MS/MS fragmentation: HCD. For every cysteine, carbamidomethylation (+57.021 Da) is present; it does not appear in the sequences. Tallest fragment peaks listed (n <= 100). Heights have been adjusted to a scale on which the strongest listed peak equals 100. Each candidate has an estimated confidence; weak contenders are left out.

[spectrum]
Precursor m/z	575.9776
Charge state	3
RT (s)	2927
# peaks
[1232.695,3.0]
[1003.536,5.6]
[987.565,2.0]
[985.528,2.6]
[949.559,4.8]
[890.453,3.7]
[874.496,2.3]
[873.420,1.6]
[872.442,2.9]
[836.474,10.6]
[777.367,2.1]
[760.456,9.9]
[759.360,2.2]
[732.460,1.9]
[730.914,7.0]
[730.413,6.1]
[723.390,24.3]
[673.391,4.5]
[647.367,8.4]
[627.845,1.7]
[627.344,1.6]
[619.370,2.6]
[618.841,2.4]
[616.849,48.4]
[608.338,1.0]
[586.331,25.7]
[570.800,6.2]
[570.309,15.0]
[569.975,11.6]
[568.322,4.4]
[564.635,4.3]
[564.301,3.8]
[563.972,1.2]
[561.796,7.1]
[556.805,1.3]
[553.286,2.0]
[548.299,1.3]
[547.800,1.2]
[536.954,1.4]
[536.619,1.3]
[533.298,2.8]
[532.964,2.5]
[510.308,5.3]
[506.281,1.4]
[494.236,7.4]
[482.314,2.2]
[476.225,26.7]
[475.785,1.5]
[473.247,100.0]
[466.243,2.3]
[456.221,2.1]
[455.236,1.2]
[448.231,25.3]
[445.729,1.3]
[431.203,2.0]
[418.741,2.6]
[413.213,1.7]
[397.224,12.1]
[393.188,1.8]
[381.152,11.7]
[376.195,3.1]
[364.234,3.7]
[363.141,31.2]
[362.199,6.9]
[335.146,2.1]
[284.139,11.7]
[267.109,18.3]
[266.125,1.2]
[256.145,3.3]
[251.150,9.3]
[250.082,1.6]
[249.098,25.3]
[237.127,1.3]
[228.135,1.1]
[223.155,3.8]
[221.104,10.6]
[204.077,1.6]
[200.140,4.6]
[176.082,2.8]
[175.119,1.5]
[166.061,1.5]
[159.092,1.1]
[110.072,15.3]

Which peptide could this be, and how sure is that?
EHNIPWLLHLPGSGR (confidence 99%)

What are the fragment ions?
{"110.072": "imm(H)", "159.092": "imm(W)", "175.119": "y1", "200.140": "internal NI-CO", "223.155": "internal LH-CO", "228.135": "internal NI", "237.127": "y5^2", "249.098": "b2-H2O", "251.150": "internal LH", "256.145": "internal PW-CO", "267.109": "b2", "284.139": "internal PW", "362.199": "y7^2", "363.141": "b3-H2O", "364.234": "internal LLH", "376.195": "y4", "381.152": "b3", "397.224": "internal IPW", "418.741": "y8^2", "445.729": "b7^2", "455.236": "y5-H2O", "456.221": "y5-NH3", "466.243": "a4", "473.247": "y5", "476.225": "b4-H2O", "494.236": "b4", "510.308": "internal IPWL", "532.964": "y14^3", "533.298": "y14^3 M+1", "561.796": "b9-H2O^2", "568.322": "y10^2", "569.975": "precursor-H2O^3", "570.309": "precursor-H2O^3 M+1", "570.800": "b9^2", "586.331": "y6", "608.338": "y11-NH3^2", "616.849": "y11^2", "627.344": "b10^2", "627.845": "b10^2 M+1", "647.367": "internal PWLLH", "673.391": "y12^2", "723.390": "y7", "730.413": "y13^2", "730.914": "y13^2 M+1", "759.360": "b6-H2O", "760.456": "internal PWLLHL", "777.367": "b6", "836.474": "y8", "872.442": "b7-H2O", "873.420": "b7-NH3", "890.453": "b7", "949.559": "y9", "985.528": "b8-H2O", "1003.536": "b8", "1232.695": "y11"}